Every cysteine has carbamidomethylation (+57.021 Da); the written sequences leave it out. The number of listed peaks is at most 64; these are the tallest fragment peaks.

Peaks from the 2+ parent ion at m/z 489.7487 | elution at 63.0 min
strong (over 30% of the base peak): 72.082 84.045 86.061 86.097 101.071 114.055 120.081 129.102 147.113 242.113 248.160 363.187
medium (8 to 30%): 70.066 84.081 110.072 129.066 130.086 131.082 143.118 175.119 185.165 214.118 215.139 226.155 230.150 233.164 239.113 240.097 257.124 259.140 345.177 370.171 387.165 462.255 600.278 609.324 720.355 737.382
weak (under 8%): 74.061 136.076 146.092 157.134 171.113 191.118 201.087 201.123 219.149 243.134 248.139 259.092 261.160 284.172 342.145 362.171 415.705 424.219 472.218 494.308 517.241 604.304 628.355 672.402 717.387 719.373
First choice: (ac)-AQQFVDTK (99%)
Precursor mass error: +1.1 ppm
Backbone bonds with an ion: 7 of 7
Protein match: Glutaredoxin-1 (GLRX1, E6ZG15)
Location: 2-9
Species: Dicentrarchus labrax
Interpreted peaks:
m/z 72.082: imm(V)
m/z 74.061: imm(T)
m/z 84.045: imm(Q-NH3)
m/z 84.081: imm(K-NH3)
m/z 86.061: a1
m/z 101.071: imm(Q)
m/z 114.055: b1
m/z 120.081: imm(F)
m/z 129.102: y1-H2O
m/z 130.086: y1-NH3
m/z 147.113: y1
m/z 214.118: a2
m/z 230.150: y2-H2O
m/z 242.113: b2
m/z 248.160: y2
m/z 257.124: internal QQ
m/z 345.177: y3-H2O
m/z 362.171: internal FVD
m/z 363.187: y3
m/z 370.171: b3
m/z 424.219: y7-H2O²⁺
m/z 462.255: y4
m/z 517.241: b4
m/z 609.324: y5
m/z 719.373: y6-H2O
m/z 720.355: y6-NH3
m/z 737.382: y6

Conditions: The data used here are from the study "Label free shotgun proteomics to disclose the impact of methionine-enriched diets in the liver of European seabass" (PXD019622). This sample is of Dicentrarchus labrax origin. Recorded for this sample: material: liver; time: 85 days of feeding. Proteolysis was carried out with trypsin. Which instrument? Q Exactive.